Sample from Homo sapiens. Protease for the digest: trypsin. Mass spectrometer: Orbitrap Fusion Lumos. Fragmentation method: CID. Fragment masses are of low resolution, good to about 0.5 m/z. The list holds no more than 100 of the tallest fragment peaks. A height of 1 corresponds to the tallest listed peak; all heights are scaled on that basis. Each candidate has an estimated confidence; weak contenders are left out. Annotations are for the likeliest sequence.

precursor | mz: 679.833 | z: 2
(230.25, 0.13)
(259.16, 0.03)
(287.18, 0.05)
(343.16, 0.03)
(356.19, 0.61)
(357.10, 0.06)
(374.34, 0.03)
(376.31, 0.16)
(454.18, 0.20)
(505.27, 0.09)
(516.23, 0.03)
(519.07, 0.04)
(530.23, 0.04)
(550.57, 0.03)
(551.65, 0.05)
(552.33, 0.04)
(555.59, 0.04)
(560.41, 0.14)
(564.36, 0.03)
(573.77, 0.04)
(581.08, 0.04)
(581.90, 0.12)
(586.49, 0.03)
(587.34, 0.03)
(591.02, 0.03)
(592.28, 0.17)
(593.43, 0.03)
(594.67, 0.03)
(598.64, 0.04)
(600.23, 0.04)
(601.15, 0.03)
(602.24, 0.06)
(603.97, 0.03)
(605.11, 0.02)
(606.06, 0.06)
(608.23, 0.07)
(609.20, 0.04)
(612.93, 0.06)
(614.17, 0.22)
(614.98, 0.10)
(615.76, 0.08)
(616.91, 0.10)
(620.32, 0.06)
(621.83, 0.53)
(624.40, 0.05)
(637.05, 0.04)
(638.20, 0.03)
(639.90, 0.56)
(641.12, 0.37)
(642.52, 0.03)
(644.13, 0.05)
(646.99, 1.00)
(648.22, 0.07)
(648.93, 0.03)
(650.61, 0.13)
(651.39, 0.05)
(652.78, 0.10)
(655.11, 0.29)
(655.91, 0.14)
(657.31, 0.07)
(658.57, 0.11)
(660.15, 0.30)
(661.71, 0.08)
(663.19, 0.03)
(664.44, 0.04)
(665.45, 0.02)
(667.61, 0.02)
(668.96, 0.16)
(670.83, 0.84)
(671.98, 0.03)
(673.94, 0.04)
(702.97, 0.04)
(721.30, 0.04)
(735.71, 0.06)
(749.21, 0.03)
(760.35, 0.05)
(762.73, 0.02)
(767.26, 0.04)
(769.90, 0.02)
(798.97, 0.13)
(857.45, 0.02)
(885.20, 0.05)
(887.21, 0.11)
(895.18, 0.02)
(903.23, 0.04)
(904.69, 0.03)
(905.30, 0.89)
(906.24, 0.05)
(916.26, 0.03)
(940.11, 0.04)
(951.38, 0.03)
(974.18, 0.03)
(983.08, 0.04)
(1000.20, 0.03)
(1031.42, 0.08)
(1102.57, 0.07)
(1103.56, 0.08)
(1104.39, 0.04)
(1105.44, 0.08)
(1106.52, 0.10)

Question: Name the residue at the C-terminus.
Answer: It is lysine (K).

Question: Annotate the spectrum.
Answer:
y1: 376.31
y2: 505.27
y3: 592.28
y4: 721.30
y6: 905.30
b1: 287.18
b2: 454.18
b5: 767.26
b2-H3PO4: 356.19
b4-H2O: 620.32
b5-H2O: 749.21
a1: 259.16
precursor-H2O(2+): 670.83
b2-H3PO4 isotope: 357.10
y3 isotope: 593.43
y6 isotope: 906.24

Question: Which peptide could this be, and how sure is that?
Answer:
  (+229.16)-GS(+79.97)PSESEK(+229.16), firm

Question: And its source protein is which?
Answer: Homeobox protein Hox-C10 (HOXC10, Q9NYD6), residues 225 to 232.

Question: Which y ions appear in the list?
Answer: y1, y2, y3, y4 and y6.

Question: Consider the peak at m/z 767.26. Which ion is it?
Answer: The signal at m/z 767.26 corresponds to b5, namely the first 5 residues (GSPSE), charge 1+.